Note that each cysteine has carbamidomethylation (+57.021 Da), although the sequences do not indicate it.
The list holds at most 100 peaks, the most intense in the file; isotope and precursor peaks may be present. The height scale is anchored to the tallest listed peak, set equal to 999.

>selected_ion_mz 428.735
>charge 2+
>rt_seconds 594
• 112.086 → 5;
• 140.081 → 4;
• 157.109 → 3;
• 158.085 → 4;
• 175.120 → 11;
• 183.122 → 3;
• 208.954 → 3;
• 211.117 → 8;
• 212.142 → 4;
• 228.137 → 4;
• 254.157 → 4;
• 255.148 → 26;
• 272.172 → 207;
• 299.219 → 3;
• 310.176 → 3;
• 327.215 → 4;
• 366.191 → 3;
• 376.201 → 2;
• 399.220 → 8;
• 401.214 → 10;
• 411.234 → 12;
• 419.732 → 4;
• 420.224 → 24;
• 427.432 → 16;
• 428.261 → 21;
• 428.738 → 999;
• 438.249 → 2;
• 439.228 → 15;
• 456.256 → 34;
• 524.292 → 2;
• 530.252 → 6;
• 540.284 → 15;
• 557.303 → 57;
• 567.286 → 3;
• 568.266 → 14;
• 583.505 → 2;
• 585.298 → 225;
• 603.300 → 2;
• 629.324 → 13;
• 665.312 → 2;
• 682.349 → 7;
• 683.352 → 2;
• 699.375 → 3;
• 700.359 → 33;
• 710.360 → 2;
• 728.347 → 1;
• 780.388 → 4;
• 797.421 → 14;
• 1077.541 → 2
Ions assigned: 175.120 -> y1+ +R, 272.172 -> y2+ +P, 401.214 -> y3+ +E, 530.252 -> y4+ +E, 629.324 -> y5+ +V, 700.359 -> y6+ +A, 327.215 -> b3+ +RAV, 456.256 -> b4+ +E, 585.298 -> b5+ +E, 682.349 -> b6+ +P, 157.109 -> y1-H2O+, 255.148 -> y2-NH3+, 211.117 -> b2-NH3+, 438.249 -> b4-H2O+, 439.228 -> b4-NH3+, 567.286 -> b5-H2O+, 568.266 -> b5-NH3+, 665.312 -> b6-NH3+, 299.219 -> a3+, 428.261 -> a4+, 557.303 -> a5+, 419.732 -> parent-H2O++, 420.224 -> parent-NH3++, 428.738 -> parent++, 112.086 -> Imm-R-NH3, 683.352 -> b6+ iso1
What it could be:
- RAVEEPR (99%)
PTMs: none
Elemental formula: C35H61N13O12
Explained intensity: 94%
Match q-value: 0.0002
Protein: Glutathione hydrolase 1 proenzyme (Ggt1, Q60928)
Protein positions: 496-502

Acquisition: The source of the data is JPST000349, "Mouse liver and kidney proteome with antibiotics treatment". The sample was obtained from Mus musculus. Sample conditions: material: kidney. The protease here was trypsin. For these measurements the instrument was TripleTOF 5600.